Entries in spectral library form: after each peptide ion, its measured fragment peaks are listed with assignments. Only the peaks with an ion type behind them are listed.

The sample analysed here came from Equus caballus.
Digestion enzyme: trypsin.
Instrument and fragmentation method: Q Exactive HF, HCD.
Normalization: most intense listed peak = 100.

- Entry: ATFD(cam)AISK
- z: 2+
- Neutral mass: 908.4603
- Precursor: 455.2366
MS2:
120.081:100.00% F immonium;
129.102:50.63% y1-H2O+;
130.086:19.67% y1-NH3+;
145.097:43.29% a2+;
147.113:24.80% y1+;
155.081:8.54% b2-H2O+;
173.092:24.96% b2+;
201.123:6.90% y4-NH3++;
216.098:7.66% internal D(cam)A-CO;
216.134:9.94% y2-H2O+;
221.128:26.93% internal TF-CO;
231.113:6.33% internal TF-H2O;
234.145:46.92% y2+;
244.093:27.44% internal D(cam)A;
249.124:4.39% internal TF;
302.149:3.13% b3-H2O+;
320.124:41.21% internal FD(cam);
347.229:18.57% y3+;
357.177:8.01% internal D(cam)AI;
369.196:12.45% y6++;
391.161:67.63% internal FD(cam)A;
418.266:24.95% y4+;
421.172:5.25% internal TFD(cam);
444.209:4.66% internal D(cam)AIS;
474.202:2.83% b4-H2O+;
492.204:5.35% b4+;
504.244:5.36% internal FD(cam)AI;
573.290:2.79% y5-NH3+;
590.314:56.40% y5+;
737.381:48.56% y6+;
838.427:7.69% y7+
$$$$
Conf.: 90%

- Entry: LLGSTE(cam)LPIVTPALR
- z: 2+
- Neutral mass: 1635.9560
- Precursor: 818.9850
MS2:
175.119:13.82% y1+;
199.180:15.48% a2+;
227.175:8.09% b2+;
240.134:8.94% internal LGS-H2O;
258.145:9.98% internal LGS;
284.197:4.09% b3+;
353.218:3.13% b4-H2O+;
439.265:3.34% y4-NH3+;
456.294:8.13% y4+;
557.341:9.58% y5+;
640.332:4.86% b6-H2O+;
656.411:8.92% y6+;
866.544:100.00% y8+;
979.636:16.19% y9+;
1165.686:9.22% y10+;
1266.744:5.70% y11+;
1410.795:7.86% y13+
$$$$
Conf.: 90%